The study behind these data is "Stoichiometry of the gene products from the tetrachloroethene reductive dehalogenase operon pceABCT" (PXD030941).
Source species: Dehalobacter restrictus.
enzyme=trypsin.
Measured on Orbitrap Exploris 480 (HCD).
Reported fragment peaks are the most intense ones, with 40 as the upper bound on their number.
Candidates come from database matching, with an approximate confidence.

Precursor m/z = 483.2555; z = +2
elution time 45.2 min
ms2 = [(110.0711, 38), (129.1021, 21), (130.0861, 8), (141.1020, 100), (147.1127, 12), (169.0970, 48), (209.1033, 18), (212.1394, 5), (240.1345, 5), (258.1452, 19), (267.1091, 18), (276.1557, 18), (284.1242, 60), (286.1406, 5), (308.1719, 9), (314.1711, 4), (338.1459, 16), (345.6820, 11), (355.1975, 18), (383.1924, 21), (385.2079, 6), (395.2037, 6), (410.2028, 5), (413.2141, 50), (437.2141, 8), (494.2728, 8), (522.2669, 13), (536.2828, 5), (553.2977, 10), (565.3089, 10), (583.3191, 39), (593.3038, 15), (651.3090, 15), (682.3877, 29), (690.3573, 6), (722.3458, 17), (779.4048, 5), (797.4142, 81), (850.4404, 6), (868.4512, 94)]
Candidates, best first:
1. PADVVAHEK (99%)
Elemental formula: C42H68N12O14
Calculated monoisotopic mass: 964.4978 Da
Explained intensity: 91%
Bond coverage: 7 of 8
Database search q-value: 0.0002
Neutral mass: 964.496 Da
Specificity: one end was not made by the enzyme
Peak assignments:
mz,ion
110.0711,H immonium
129.1021,y(1)-H2O
130.0861,y(1)-NH3
141.1020,a(2)
147.1127,y(1)
169.0970,b(2)
209.1033,int. AH
258.1452,y(2)-H2O
267.1091,int. HE
276.1557,y(2)
284.1242,b(3)
286.1406,int. ADV
308.1719,int. VAH
314.1711,int. DVV
338.1459,int. AHE
345.6820,b(7)²⁺
355.1975,a(4)
383.1924,b(4)
385.2079,int. ADVV
395.2037,y(3)-H2O
410.2028,b(8)²⁺
413.2141,y(3)
437.2141,int. VAHE
553.2977,b(6)
565.3089,y(5)-H2O
583.3191,y(5)
682.3877,y(6)
690.3573,b(7)
779.4048,y(7)-H2O
797.4142,y(7)
850.4404,y(8)-H2O
868.4512,y(8)